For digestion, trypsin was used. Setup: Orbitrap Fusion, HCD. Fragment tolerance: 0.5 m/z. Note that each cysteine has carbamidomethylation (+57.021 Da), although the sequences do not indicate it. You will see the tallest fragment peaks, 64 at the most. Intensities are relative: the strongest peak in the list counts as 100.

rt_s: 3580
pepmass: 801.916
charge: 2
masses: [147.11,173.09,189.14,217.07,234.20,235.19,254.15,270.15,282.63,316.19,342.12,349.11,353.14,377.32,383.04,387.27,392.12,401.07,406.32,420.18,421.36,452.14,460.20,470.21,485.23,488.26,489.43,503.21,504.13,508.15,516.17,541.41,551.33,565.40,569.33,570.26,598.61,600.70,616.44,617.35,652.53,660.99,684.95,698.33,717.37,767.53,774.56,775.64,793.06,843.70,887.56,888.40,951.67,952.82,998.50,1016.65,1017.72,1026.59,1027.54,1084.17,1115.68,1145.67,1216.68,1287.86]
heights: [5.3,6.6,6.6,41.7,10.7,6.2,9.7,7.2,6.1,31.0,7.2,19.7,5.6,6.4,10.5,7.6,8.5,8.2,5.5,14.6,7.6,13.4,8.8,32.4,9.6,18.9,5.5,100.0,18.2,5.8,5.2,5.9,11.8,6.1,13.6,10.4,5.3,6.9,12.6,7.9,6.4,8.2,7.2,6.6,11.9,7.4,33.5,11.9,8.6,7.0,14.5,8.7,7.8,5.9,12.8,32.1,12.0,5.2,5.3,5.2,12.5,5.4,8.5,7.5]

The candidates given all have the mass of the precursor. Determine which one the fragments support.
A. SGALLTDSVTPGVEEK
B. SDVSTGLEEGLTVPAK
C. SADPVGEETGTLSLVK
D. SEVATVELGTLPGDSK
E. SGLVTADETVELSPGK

D - SEVATVELGTLPGDSK. Series b and y, matched ions: 2 for A, 2 for B, 4 for C, 17 for D and 2 for E.

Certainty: very high
Marked peaks:
147.11 y1
189.14 a2
217.07 b2
234.20 y2
316.19 b3
349.11 y3
387.27 b4
406.32 y4
460.20 a5
470.21 b5-H2O
485.23 y5-H2O
488.26 b5
489.43 b5 isotope
503.21 y5
504.13 y5 isotope
569.33 b6-H2O
616.44 y6
698.33 b7-H2O
717.37 y7
774.56 y8
775.64 y8 isotope
793.06 parent-H2O++
887.56 y9
888.40 y9 isotope
998.50 y10-H2O
1016.65 y10
1017.72 y10 isotope
1115.68 y11
1216.68 y12
1287.86 y13